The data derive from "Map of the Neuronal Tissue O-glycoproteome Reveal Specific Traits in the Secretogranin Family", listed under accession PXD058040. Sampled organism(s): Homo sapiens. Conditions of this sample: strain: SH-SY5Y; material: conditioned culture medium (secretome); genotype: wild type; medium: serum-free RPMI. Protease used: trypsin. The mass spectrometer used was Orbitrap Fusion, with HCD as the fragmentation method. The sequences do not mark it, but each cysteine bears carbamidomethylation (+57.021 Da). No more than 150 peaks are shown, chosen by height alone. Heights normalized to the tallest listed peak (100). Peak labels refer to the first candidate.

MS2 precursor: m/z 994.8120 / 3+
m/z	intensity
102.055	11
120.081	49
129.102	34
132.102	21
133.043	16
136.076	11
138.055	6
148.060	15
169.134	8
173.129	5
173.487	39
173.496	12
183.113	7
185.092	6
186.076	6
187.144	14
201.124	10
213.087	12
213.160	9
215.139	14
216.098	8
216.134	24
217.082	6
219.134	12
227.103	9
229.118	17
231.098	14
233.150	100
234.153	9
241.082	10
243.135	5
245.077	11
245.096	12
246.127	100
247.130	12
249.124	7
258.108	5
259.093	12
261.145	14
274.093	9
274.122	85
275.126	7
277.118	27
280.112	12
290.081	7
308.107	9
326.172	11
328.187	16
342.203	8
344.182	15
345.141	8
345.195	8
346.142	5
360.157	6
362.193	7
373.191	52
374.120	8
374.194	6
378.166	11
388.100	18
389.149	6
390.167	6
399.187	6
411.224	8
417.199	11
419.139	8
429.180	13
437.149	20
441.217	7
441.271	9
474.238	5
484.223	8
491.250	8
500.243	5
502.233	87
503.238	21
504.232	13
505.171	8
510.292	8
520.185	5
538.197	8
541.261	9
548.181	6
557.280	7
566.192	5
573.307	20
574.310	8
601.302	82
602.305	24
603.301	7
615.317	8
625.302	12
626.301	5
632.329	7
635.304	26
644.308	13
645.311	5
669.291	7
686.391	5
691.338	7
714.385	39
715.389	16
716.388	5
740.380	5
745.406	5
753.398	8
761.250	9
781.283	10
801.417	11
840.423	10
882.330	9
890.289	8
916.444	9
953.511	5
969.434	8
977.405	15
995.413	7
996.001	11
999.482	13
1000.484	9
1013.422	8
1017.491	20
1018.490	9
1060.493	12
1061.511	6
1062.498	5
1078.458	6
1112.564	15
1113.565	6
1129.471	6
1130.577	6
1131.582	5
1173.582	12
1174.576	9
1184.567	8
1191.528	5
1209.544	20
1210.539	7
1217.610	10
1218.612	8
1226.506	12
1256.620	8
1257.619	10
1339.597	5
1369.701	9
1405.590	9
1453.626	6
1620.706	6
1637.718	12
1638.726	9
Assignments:
imm(E) 102.06
imm(F) 120.08
y1+ 132.10
a1+ 133.04
int(IS-CO) 173.13
int(IS-H2O) 183.11
int(PS) 185.09
int(IS) 201.12
int(ET-H2O) 213.09
int(IV) 213.16
y2-H2O+ 215.14
int(SQ) 216.10
int(SK) 216.13
int(DT) 217.08
int(VE) 229.12
int(ET) 231.10
y2+ 233.15
y2+ 13C 234.15
int(PM(ox)) 245.10
a2+ 246.13
a2+ 13C 247.13
int(FE-CO) 249.12
int(QE) 258.11
b2+ 274.12
b2+ 13C 275.13
int(FE) 277.12
int(CF-CO) 280.11
int(EC) 290.08
int(CF) 308.11
int(VEV) 328.19
int(IVE) 342.20
y3-H2O+ 344.18
int(SQE) 345.14
a3+ 345.20
int(FET-H2O) 360.16
y3+ 362.19
b3+ 373.19
b3+ 13C 374.19
int(FET) 378.17
int(ISDT) 417.20
int(ECF-H2O) 419.14
int(PSPM(ox)) 429.18
int(ECF) 437.15
int(PM(ox)PV) 441.22
int(IVEV) 441.27
a4+ 474.24
b4-H2O+ 484.22
y4-H2O+ 491.25
b4+ 502.23
b4+ 13C 503.24
int(SQEC) 505.17
int(CFET) 538.20
int(PVSQE) 541.26
int(ECFE) 566.19
a5+ 573.31
a5+ 13C 574.31
b5+ 601.30
b5+ 13C 602.31
int(PSPM(ox)PV) 625.30
int(PSPM(ox)PV) 13C 626.30
y5+ 669.29
a6+ 686.39
b6+ 714.39
b6+ 13C 715.39
b6+ 13C2 716.39
b7+ 801.42
b8+ 916.44
b9-H2O+ 999.48
b9-H2O+ 13C 1000.48
y8+ 1013.42
b9+ 1017.49
b9+ 13C 1018.49
b10-H2O+ 1112.56
b10-H2O+ 13C 1113.57
b10+ 1130.58
b10+ 13C 1131.58
y10-H2O+ 1191.53
y10+ 1209.54
y10+ 13C 1210.54
b11+ 1217.61
b11+ 13C 1218.61
y12+ 1453.63
y14-NH3+ 1620.71
y14+ 1637.72
y14+ 13C 1638.73
Possible identities:
#1 CIVEVISDTLSKPSPM(ox)PVSQECFETL - 98%
Chemical formula: C128H208N30O45S3; Calculated mass: 2981.4072 Da; Precursor mass error: +2.3 ppm; Species: Homo sapiens; Precursor neutral mass: 2981.414 Da